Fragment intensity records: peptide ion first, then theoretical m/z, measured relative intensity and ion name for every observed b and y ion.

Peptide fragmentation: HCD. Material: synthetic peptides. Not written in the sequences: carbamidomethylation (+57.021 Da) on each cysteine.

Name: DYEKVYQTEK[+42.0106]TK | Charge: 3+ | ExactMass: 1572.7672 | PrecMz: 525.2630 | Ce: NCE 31
MZ	Abund	Ion
147.113	200	y1
248.160	150	y2
279.098	160	b2
418.266	190	y3
547.309	240	y4
583.824	50	y9 2+
635.304	220	b5
648.356	1000	y5
776.415	130	y6
798.367	90	b6
939.478	320	y7
1038.547	150	y8

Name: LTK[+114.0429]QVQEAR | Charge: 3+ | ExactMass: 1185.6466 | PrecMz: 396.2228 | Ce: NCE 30
MZ	Abund	Ion
175.119	280	y1
215.139	160	b2
246.156	400	y2
252.132	30	y4 2+
293.171	40	b4 2+
375.199	830	y3
457.277	80	b3
486.765	70	y7 2+
503.257	1000	y4
585.336	160	b4
602.326	430	y5
730.384	340	y6

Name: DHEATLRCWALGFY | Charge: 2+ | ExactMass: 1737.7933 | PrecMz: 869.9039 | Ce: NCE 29
MZ	Abund	Ion
182.081	180	y1
253.093	710	b2
329.150	270	y2
382.136	390	b3
386.171	70	y3
453.173	150	b4
492.222	70	b8 2+
499.255	80	y4
554.221	60	b5
570.292	20	y5
585.261	300	b9 2+
620.780	1000	b10 2+
667.305	20	b6
677.322	420	b11 2+
705.833	880	b12 2+
756.372	40	y6
779.367	200	b13 2+
812.390	50	y13 2+
823.406	60	b7
983.436	40	b8
1072.503	90	y8
1169.516	80	b9
1185.587	60	y9
1240.553	210	b10
1286.635	110	y10
1353.637	120	b11
1357.672	180	y11
1410.658	130	b12
1486.715	170	y12

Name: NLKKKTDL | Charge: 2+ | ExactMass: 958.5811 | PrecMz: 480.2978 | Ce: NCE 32
MZ	Abund	Ion
132.102	259	y1
228.134	167	b2
247.129	185	y2
306.713	37	b5 2+
348.177	56	y3
357.237	37	b6 2+
366.734	315	y6 2+
414.751	463	b7 2+
423.276	426	y7 2+
476.271	278	y4
484.324	56	b4
604.366	593	y5
612.419	56	b5
713.467	56	b6
732.461	1000	y6
828.494	37	b7
845.545	74	y7

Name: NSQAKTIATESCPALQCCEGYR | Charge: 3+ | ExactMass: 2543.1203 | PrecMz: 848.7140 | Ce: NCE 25
MZ	Abund	Ion
175.119	110	y1
395.204	130	y3
422.657	70	y6 2+
522.770	100	b10 2+
627.274	770	y10 2+
630.321	60	b6
707.289	260	y11 2+
730.346	90	b14 2+
743.405	150	b7
814.442	180	b8
844.308	350	y6
915.489	70	b9
972.366	530	y7
1044.532	100	b10
1085.450	310	y8
1131.564	170	b11
1156.487	120	y9
1253.540	1000	y10
1291.595	160	b12

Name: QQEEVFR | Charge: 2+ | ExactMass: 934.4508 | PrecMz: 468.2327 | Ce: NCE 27
MZ	Abund	Ion
175.119	320	y1
257.124	70	b2
322.187	890	y2
421.256	550	y3
550.298	540	y4
679.341	1000	y5
761.346	10	b6
807.400	90	y6

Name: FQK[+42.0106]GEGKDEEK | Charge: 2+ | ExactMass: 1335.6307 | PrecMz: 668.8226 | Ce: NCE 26
MZ	Abund	Ion
147.113	180	y1
276.134	390	b2
276.155	90	y2
405.198	120	y3
446.240	430	b3
503.261	40	b4
520.225	100	y4
531.259	520	y9 2+
595.288	270	y10 2+
632.304	90	b5
648.320	30	y5
705.341	240	y6
817.420	30	b7
834.384	100	y7
891.405	690	y8
932.447	140	b8
1061.490	1000	b9
1190.532	160	b10

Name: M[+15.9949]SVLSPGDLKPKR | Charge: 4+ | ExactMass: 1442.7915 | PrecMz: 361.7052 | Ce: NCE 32
MZ	Abund	Ion
175.119	320	y1
200.637	70	y3 2+
235.075	390	b2
264.684	70	y4 2+
303.214	50	y2
304.187	170	y8 3+
321.227	200	y5 2+
334.143	630	b3
378.740	70	y6 2+
400.267	1000	y3
407.251	390	y7 2+
447.227	60	b4
455.777	340	y8 2+
499.293	20	y9 2+
528.362	220	y4
534.259	10	b5
641.446	170	y5
756.473	70	y6
813.494	160	y7

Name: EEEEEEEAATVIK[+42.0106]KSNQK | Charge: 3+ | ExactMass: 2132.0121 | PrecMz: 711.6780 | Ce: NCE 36
MZ	Abund	Ion
147.113	230	y1
259.092	1000	b2
388.135	270	b3
389.214	60	y3
444.269	90	y7 2+
476.246	440	y4
493.803	60	y8 2+
517.178	60	b4
544.327	230	y9 2+
579.846	290	y10 2+
604.341	460	y5
615.364	220	y11 2+
679.886	200	y12 2+
744.407	160	y13 2+
774.447	650	y6
887.531	610	y7
986.599	270	y8
1087.647	440	y9
1158.684	200	y10
1229.721	160	y11

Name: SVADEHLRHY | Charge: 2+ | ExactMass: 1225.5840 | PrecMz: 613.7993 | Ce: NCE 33
MZ	Abund	Ion
182.081	60	y1
187.108	590	b2
258.145	120	b3
319.140	290	y2
320.140	20	b6 2+
363.196	140	y5 2+
373.172	100	b4
427.717	250	y6 2+
454.733	80	b8 2+
475.241	340	y3
485.230	230	y7 2+
502.214	30	b5
520.749	970	y8 2+
523.262	280	b9 2+
570.283	150	y9 2+
588.325	370	y4
639.273	140	b6
725.384	450	y5
752.357	90	b7
854.427	310	y6
908.458	350	b8
969.454	420	y7
1040.491	1000	y8
1045.517	30	b9

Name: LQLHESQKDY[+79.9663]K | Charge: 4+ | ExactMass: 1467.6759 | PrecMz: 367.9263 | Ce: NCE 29
MZ	Abund	Ion
147.113	170	y1
242.150	80	b2
317.136	30	y4 2+
372.157	320	y8 3+
390.142	1000	y2
409.852	90	y9 3+
424.681	100	y6 2+
441.531	170	b10 3+
489.202	60	y7 2+
505.169	760	y3
557.732	420	y8 2+
614.274	70	y9 2+
633.264	270	y4
848.355	100	y6